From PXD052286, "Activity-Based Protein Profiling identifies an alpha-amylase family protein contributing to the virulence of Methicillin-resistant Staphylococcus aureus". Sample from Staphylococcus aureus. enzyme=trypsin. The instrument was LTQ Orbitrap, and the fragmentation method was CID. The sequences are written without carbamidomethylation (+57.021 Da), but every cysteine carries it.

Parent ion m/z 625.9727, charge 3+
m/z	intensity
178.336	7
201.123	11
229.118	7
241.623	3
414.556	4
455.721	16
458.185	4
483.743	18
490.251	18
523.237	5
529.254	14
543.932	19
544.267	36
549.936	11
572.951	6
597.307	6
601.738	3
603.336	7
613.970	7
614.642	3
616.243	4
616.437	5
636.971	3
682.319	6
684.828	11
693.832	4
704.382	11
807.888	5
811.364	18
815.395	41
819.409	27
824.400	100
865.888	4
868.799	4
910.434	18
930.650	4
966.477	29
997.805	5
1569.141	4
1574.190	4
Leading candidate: DLPPMEQVFDTLDLDK
Assignment confidence: 0.99
Modified residues: none; Molecular formula: C83H130N18O29S; Mass error: -0.5 ppm; Intensity explained: 64%; Bonds covered: 8 of 15; Neutral mass: 1874.896 Da
What each peak is: 201.123 a2 | 229.118 b2 | 483.743 y8++ | 490.251 y4 | 549.936 y14+++ | 597.307 y10++ | 603.336 y5 | 682.319 int PPMEQV | 704.382 y6 | 811.364 b7 | 815.395 y14-H2O++ | 819.409 y7 | 824.400 y14++ | 910.434 b8 | 966.477 y8